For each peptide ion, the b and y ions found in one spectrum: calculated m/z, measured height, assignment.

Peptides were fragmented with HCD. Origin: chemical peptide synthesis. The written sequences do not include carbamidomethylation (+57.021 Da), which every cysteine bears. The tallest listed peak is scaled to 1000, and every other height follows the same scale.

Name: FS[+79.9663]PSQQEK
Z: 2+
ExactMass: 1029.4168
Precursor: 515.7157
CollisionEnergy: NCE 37
peak_mz: [147.113, 276.155, 315.074, 358.682, 404.214, 532.273, 619.305, 716.357]
rel_int: [340, 140, 250, 220, 220, 180, 1000, 630]
label: ["y1", "y2", "b2", "y6^2", "y3", "y4", "y5", "y6"]

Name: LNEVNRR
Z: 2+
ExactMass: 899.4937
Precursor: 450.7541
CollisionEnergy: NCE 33
peak_mz: [175.119, 228.134, 272.669, 331.220, 337.191, 357.177, 394.212, 445.263, 456.245, 544.331, 673.374, 726.389, 787.417]
rel_int: [1000, 480, 340, 50, 130, 280, 620, 100, 30, 100, 140, 100, 170]
label: ["y1", "b2", "y4^2", "y2", "y5^2", "b3", "y6^2", "y3", "b4", "y4", "y5", "b6", "y6"]

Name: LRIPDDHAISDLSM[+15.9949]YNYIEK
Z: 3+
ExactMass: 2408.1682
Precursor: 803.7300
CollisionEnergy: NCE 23
peak_mz: [424.225, 459.743, 516.285, 617.315, 673.857, 1063.476, 1378.620]
rel_int: [500, 1000, 500, 750, 500, 500, 250]
label: ["b7^2", "b8^2", "b9^2", "b11^2", "b12^2", "y8", "y11"]

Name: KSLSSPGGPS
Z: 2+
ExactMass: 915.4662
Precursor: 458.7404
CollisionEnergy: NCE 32
peak_mz: [203.103, 216.134, 260.124, 317.146, 329.182, 329.218, 357.693, 406.219, 414.198, 416.250, 501.230, 503.282, 600.335, 657.357, 714.378]
rel_int: [1000, 40, 140, 30, 60, 40, 40, 30, 340, 40, 80, 140, 10, 100, 520]
label: ["y2", "b2", "y3", "y4", "b7^2", "b3", "b8^2", "b9^2", "y5", "b4", "y6", "b5", "b6", "b7", "b8"]

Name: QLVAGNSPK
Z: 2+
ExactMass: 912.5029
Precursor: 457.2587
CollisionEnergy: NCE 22
peak_mz: [147.113, 242.150, 244.166, 287.153, 331.198, 336.687, 341.218, 393.229, 412.255, 445.241, 502.262, 573.299, 672.367, 785.452]
rel_int: [10, 240, 70, 30, 60, 330, 120, 20, 10, 50, 600, 1000, 640, 40]
label: ["y1", "b2", "y2", "y6^2", "y3", "y7^2", "b3", "y8^2", "b4", "y4", "y5", "y6", "y7", "y8"]

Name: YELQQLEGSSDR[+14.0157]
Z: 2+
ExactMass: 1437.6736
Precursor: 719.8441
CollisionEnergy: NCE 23
peak_mz: [189.135, 293.113, 304.162, 391.194, 406.197, 453.220, 478.226, 517.249, 534.256, 535.247, 573.791, 638.312, 662.314, 664.290, 775.398, 777.374, 904.441, 905.432, 961.463, 1033.491, 1048.495, 1146.575, 1275.618]
rel_int: [70, 890, 40, 130, 340, 40, 120, 260, 350, 870, 820, 40, 310, 1000, 280, 890, 210, 990, 40, 520, 30, 410, 30]
label: ["y1", "b2", "y2", "y3", "b3", "y8^2", "y4", "y9^2", "b4", "y5", "y10^2", "y11^2", "b5", "y6", "b6", "y7", "b7", "y8", "b8", "y9", "b9", "y10", "y11"]

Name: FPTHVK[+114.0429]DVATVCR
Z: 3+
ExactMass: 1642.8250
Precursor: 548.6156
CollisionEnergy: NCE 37
peak_mz: [175.119, 245.128, 335.150, 434.218, 470.238, 483.235, 531.772, 535.266, 581.306, 582.303, 606.303, 649.835, 655.349, 700.359, 705.371, 748.886, 820.398, 824.441, 939.468, 1062.536, 1161.604]
rel_int: [250, 70, 200, 270, 40, 100, 20, 810, 40, 130, 1000, 260, 20, 130, 380, 170, 380, 60, 70, 270, 210]
label: ["y1", "b2", "y2", "y3", "b7^2", "b4", "y8^2", "y4", "y9^2", "b5", "y5", "y10^2", "b11^2", "y11^2", "y6", "y12^2", "y7", "b6", "b7", "y8", "y9"]

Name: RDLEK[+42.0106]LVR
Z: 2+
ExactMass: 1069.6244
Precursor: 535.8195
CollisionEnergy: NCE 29
peak_mz: [175.119, 272.135, 274.187, 342.687, 385.219, 399.229, 514.262, 557.377, 684.367, 686.420, 797.452, 799.504, 896.520, 914.531]
rel_int: [1000, 310, 50, 250, 50, 120, 390, 400, 370, 60, 650, 500, 830, 430]
label: ["y1", "b2", "y2", "b5^2", "b3", "b6^2", "b4", "y4", "b5", "y5", "b6", "y6", "b7", "y7"]

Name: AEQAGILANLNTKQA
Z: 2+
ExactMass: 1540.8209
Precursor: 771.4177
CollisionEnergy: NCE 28
peak_mz: [201.087, 218.114, 329.146, 346.208, 400.183, 430.235, 447.256, 457.204, 561.299, 570.288, 662.865, 671.378, 674.383, 683.372, 726.894, 735.899, 754.409, 788.426, 859.463, 868.452, 972.547, 981.536, 1085.631, 1095.579, 1142.653, 1213.690, 1324.722, 1341.749]
rel_int: [540, 320, 840, 290, 350, 30, 230, 390, 300, 640, 200, 210, 160, 250, 60, 30, 200, 430, 730, 80, 1000, 140, 210, 40, 670, 400, 90, 50]
label: ["b2", "y2", "b3", "y3", "b4", "y8^2", "y4", "b5", "y5", "b6", "b13^2", "y13^2", "y6", "b7", "b14^2", "y14^2", "b8", "y7", "y8", "b9", "y9", "b10", "y10", "b11", "y11", "y12", "b13", "y13"]

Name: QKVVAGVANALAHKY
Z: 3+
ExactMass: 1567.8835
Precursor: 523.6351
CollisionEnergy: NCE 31
peak_mz: [182.081, 257.161, 310.176, 316.182, 341.716, 351.700, 356.229, 408.722, 434.256, 444.240, 447.235, 455.298, 493.775, 522.285, 526.335, 557.804, 583.356, 607.338, 631.356, 656.872, 682.425, 702.393, 720.920, 753.462, 816.436, 887.473, 1043.563, 1114.600]
rel_int: [156, 111, 645, 156, 89, 200, 267, 489, 178, 867, 489, 89, 133, 400, 89, 844, 200, 733, 978, 689, 222, 711, 111, 156, 1000, 733, 89, 178]
label: ["y1", "b2", "y2", "y5^2", "b7^2", "y6^2", "b3", "y7^2", "b9^2", "y8^2", "y3", "b4", "y9^2", "y10^2", "b5", "y11^2", "b6", "y12^2", "y5", "y13^2", "b7", "y6", "y14^2", "b8", "y7", "y8", "y10", "y11"]

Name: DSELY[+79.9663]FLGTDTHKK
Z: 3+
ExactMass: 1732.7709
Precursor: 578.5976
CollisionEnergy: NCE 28
peak_mz: [147.113, 203.066, 275.208, 332.109, 393.709, 450.251, 523.785, 628.341, 645.300, 701.842, 729.389, 766.363, 786.410, 899.495, 1046.563]
rel_int: [360, 240, 80, 230, 130, 120, 300, 100, 770, 1000, 230, 310, 700, 120, 140]
label: ["y1", "b2", "y2", "b3", "y7^2", "y8^2", "y9^2", "y5", "y10^2", "y11^2", "y6", "y12^2", "y7", "y8", "y9"]

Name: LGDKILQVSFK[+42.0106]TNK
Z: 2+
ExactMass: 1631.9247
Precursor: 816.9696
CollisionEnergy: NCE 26
peak_mz: [147.113, 261.156, 286.140, 362.203, 414.235, 497.272, 527.319, 532.309, 610.356, 640.403, 674.403, 679.377, 731.917, 743.917, 760.428, 766.409, 768.461, 865.478, 867.530, 954.562, 993.536, 1101.630, 1106.620, 1219.704, 1271.736, 1372.783, 1486.826]
rel_int: [50, 120, 50, 200, 370, 60, 640, 140, 40, 400, 160, 140, 140, 20, 130, 550, 220, 360, 330, 100, 510, 50, 1000, 380, 90, 50, 10]
label: ["y1", "y2", "b3", "y3", "b4", "y8^2", "b5", "y4", "y10^2", "b6", "y11^2", "y5", "y12^2", "b13^2", "y13^2", "y6", "b7", "y7", "b8", "b9", "y8", "b10", "y9", "y10", "b11", "b12", "b13"]

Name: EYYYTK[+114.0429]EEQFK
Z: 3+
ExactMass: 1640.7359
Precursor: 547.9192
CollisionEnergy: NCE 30
peak_mz: [147.113, 293.113, 294.181, 422.240, 456.177, 461.735, 512.259, 551.282, 593.791, 675.322, 680.325, 756.854, 922.463, 1023.511, 1186.574]
rel_int: [270, 180, 360, 170, 50, 540, 930, 450, 570, 190, 1000, 10, 240, 310, 70]
label: ["y1", "b2", "y2", "y3", "b3", "y6^2", "y7^2", "y4", "y8^2", "y9^2", "y5", "y10^2", "y6", "y7", "y8"]

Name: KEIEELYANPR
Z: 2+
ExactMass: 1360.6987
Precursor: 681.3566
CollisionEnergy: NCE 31
peak_mz: [175.119, 258.145, 272.172, 371.229, 386.215, 457.252, 500.271, 620.315, 629.314, 733.399, 742.398, 862.442, 905.461, 976.499, 991.484, 1090.542, 1104.568, 1233.611]
rel_int: [48, 190, 214, 262, 143, 286, 95, 643, 95, 571, 95, 643, 48, 48, 881, 48, 1000, 619]
label: ["y1", "b2", "y2", "b3", "y3", "y4", "b4", "y5", "b5", "y6", "b6", "y7", "b7", "b8", "y8", "b9", "y9", "y10"]